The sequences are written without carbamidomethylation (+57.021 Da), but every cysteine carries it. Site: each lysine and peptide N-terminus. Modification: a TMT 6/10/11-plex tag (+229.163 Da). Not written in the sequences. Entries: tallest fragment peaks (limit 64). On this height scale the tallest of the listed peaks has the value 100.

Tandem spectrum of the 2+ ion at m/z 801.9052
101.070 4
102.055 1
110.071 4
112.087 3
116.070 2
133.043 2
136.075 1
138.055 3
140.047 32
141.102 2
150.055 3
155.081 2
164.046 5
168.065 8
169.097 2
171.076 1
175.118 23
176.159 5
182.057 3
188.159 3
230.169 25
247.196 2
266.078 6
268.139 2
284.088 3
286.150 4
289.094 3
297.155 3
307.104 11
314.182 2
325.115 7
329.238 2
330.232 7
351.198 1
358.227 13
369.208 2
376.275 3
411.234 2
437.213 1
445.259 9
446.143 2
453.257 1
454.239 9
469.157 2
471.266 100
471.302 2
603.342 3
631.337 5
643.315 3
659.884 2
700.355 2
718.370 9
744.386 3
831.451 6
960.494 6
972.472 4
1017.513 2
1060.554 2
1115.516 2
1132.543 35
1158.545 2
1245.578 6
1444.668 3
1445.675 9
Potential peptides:
1) QSWSIEGDPAQR | 99%
Modified residues: only the fixed ones
Theoretical neutral mass: 1601.8001 Da
Share of listed intensity explained: 67%
Cleavages seen: 9 of 11
Protein match: Fucolectin tachylectin-4 pentraxin-1 domain-containing protein (NEMVEDRAFT_v1g239599, A7RNJ3)
Species: Nematostella vectensis
Order not fixed by the main ion series: P9-Q11
Assignments:
101.070 → imm(Q)
102.055 → imm(E)
112.087 → imm(R-NH3)
141.102 → int. PA-CO
169.097 → int. PA
175.118 → y1
230.169 → whole tag
286.150 → y2-NH3
297.155 → int. PAQ
330.232 → a1
358.227 → b1
445.259 → b2
453.257 → y4-H2O
454.239 → y4-NH3
471.266 → y4
603.342 → a3
631.337 → b3
643.315 → y6
700.355 → b4-H2O
718.370 → b4
831.451 → b5
960.494 → b6
972.472 → y9
1017.513 → b7
1115.516 → b8-NH3
1132.543 → b8
1158.545 → y10
1245.578 → y11

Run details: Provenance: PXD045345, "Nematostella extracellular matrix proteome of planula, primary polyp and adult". In terms of species, the sample is from Nematostella vectensis. The sample: material: decellularized mesoglea (extracellular matrix). Peptides were generated by digestion with trypsin. The spectra were recorded on Q Exactive.